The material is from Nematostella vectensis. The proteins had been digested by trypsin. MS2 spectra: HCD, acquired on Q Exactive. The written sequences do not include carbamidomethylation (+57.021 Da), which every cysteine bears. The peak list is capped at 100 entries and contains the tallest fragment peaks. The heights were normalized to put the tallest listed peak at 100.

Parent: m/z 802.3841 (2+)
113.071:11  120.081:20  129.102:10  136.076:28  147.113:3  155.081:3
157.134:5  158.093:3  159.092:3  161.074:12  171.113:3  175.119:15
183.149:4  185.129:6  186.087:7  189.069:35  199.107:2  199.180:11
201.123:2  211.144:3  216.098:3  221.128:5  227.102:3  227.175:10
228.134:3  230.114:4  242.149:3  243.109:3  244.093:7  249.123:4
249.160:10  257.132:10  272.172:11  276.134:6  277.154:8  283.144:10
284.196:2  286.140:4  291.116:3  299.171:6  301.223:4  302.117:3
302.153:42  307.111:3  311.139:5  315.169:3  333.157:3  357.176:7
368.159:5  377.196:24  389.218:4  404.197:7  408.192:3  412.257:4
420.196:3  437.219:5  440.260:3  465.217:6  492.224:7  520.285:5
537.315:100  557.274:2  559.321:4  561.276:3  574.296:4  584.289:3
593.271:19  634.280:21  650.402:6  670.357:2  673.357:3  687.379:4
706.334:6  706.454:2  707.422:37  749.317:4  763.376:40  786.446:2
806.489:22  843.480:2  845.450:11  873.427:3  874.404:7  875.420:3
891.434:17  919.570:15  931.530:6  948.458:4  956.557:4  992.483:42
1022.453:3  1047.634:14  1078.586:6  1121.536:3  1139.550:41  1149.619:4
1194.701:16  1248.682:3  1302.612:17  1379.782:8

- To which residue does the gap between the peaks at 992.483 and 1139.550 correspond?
  The spacing comes out at 147.067. That corresponds to phenylalanine (F), residue mass 147.068.

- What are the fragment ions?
  120.081	imm(F)
136.076	imm(Y)
158.093	y1-NH3
161.074	a2
171.113	internal GI
175.119	y1
186.087	internal QG
189.069	b2
221.128	internal FT-CO
230.114	internal TQ
249.123	internal FT
249.160	internal LY-CO
277.154	internal LY
283.144	internal YF-CO
299.171	internal QGI
302.153	b3
311.139	internal YF
377.196	y3
408.192	internal MLY
437.219	y8-H2O^2
465.217	b4
492.224	y4
561.276	y10-H2O^2
593.271	y5
763.376	y7
873.427	y8-H2O
874.404	y8-NH3
891.434	y8
992.483	y9
1121.536	y10-H2O
1139.550	y10
1302.612	y11

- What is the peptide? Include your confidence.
  GMLYFTQGITDAMR [99%]